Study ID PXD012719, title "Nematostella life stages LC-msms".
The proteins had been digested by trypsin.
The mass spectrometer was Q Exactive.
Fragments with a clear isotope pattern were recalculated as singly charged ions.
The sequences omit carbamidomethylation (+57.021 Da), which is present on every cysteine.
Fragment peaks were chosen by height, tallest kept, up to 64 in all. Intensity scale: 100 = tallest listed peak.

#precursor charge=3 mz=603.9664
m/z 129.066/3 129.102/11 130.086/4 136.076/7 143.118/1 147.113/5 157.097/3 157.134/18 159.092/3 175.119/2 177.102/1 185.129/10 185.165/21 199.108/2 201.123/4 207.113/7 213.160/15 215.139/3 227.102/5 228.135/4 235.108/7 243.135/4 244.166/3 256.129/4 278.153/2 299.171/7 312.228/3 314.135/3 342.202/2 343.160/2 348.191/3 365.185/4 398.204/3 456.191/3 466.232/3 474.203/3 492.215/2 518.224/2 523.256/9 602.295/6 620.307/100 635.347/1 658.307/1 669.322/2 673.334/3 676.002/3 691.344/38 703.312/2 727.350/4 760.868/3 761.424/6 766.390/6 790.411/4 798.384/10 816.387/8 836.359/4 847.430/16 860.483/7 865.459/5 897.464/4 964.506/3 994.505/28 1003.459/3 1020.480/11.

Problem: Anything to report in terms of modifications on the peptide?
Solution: The answer is no.

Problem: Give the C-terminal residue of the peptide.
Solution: It is lysine (K).

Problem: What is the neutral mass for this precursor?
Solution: Take the m/z, subtract 1.00728, multiply what remains by 3, and you get 1808.877 Da.

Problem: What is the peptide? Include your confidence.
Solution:
  AINPESGFFGVAPGTSMK (prob. 0.99)

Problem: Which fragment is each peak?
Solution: 147.113 is y1; 278.153 is y2; 365.185 is y3; 466.232 is y4; 523.256 is y5; 620.307 is y6; 691.344 is y7; 790.411 is y8; 847.430 is y9; 994.505 is y10; 185.129 is b2; 299.171 is b3; 669.322 is b7; 816.387 is b8; 1020.480 is b10; 129.102 is y1-H2O; 130.086 is y1-NH3; 602.295 is y6-H2O; 673.334 is y7-H2O; 798.384 is b8-H2O; 1003.459 is b10-NH3; 157.134 is a2; 157.097 is internal GV; 199.108 is internal PE-CO; 227.102 is internal PE; 228.135 is internal IN; 256.129 is internal PGT; 314.135 is internal PES; 343.160 is internal PGTS; 474.203 is internal PGTSM; 518.224 is internal PESGF

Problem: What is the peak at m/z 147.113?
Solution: The peak at m/z 147.113 is the ion y1, which here means the last residue (K), charge 1+.

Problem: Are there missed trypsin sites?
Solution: No site was missed.

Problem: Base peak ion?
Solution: Peak m/z 620.307 -> y6: the last 6 residues (PGTSMK), charge 1+.

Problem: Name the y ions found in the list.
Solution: y1, y2, y3, y4, y5, y6, y7, y8, y9 and y10.